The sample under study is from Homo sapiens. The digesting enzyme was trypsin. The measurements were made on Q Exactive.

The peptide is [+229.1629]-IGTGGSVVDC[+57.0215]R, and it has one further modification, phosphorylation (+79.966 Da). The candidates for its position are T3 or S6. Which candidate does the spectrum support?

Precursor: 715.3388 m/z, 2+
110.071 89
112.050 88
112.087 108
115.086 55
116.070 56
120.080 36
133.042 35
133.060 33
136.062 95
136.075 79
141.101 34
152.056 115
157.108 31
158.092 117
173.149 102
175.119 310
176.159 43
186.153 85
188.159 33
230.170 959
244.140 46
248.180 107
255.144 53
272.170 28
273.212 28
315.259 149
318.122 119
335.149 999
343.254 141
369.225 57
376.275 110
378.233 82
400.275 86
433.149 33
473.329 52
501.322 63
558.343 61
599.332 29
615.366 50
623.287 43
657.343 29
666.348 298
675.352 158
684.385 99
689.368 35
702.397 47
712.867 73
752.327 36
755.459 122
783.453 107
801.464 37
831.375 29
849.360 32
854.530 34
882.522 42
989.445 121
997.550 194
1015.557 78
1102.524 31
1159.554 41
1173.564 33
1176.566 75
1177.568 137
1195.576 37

The site is S6: [+229.1629]-IGTGGS[+79.9663]VVDC[+57.0215]R. b3 at 501.322, b4 at 558.343 and b5 at 615.366: consistent with S6, not with T3.

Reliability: near certain, 99%
Labelled peaks:
335.149,y2
230.170,intact tag
175.119,y1
666.348,p-H3PO4 2+
997.550,b9-H3PO4
315.259,a1
343.254,b1
989.445,y10-H3PO4
318.122,y2-NH3
158.092,y1-NH3
112.087,R-NH3 immonium
783.453,b7-H3PO4
684.385,b6-H3PO4
400.275,b2
501.322,b3
558.343,b4
473.329,a3
615.366,b5
882.522,b8-H3PO4
133.042,C(cam) immonium
433.149,y3-NH3
157.108,y1-H2O
831.375,y8-H3PO4